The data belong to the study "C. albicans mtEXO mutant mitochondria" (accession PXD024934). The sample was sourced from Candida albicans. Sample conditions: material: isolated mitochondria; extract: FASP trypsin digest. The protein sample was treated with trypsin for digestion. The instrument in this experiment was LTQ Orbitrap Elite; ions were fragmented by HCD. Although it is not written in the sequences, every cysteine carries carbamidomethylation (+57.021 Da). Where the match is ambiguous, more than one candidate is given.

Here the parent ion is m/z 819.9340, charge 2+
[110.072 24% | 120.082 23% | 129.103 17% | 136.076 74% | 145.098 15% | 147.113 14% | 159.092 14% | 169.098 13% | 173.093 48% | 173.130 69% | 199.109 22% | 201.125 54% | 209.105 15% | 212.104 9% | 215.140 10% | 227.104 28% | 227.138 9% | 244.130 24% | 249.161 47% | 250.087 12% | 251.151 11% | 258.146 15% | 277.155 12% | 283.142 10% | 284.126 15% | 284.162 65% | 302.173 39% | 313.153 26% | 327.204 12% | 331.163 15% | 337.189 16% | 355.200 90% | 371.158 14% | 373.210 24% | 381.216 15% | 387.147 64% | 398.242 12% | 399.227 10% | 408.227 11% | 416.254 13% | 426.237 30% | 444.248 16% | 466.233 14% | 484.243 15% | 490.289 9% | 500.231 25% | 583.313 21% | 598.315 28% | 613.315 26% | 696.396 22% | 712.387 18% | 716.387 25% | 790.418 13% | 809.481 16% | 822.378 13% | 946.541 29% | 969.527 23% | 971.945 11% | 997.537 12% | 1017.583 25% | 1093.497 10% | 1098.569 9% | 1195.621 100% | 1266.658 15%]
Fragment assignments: 250.087 is y2 +AC, 387.147 is y3 +H, 500.231 is y4 +L, 613.315 is y5 +L, 712.387 is y6 +V, 969.527 is y9 +GSI, 1098.569 is y10 +E, 1195.621 is y11 +P, 598.315 is y11(2+), 1266.658 is y12 +A, 201.125 is b2 +SL, 302.173 is b3 +T, 373.210 is b4 +A, 444.248 is b5 +A, 284.162 is b3-H2O, 355.200 is b4-H2O, 426.237 is b5-H2O, 173.130 is a2, 416.254 is a5, 145.098 is internal TA-CO, 169.098 is internal AP, 173.093 is internal TA, 199.109 is internal PE-CO, 209.105 is internal HA, 215.140 is internal LT, 227.104 is internal PE, 244.130 is internal TAA, 251.151 is internal LH, 258.146 is internal GSI, 284.126 is internal PEG, 371.158 is internal PEGS, 484.243 is internal PEGSI, 583.313 is internal PEGSIV, 110.072 is imm. H
Candidate: SLTAAPEGSIVLLHAC (0.99)
Modifications: only the fixed ones
Chemical formula: C71H119N19O23S
Theoretical neutral mass: 1637.8447 Da
Precursor error: +5.3 ppm
Matched intensity: 65%
Bonds covered: 11 of 15
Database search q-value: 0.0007
From protein: Aspartate transaminase (AAT1, A0A1D8PHC9)
Peptide ends: one end was not made by the enzyme
Order not fixed by the main ion series: S1-L2, G8-I10, A15-C16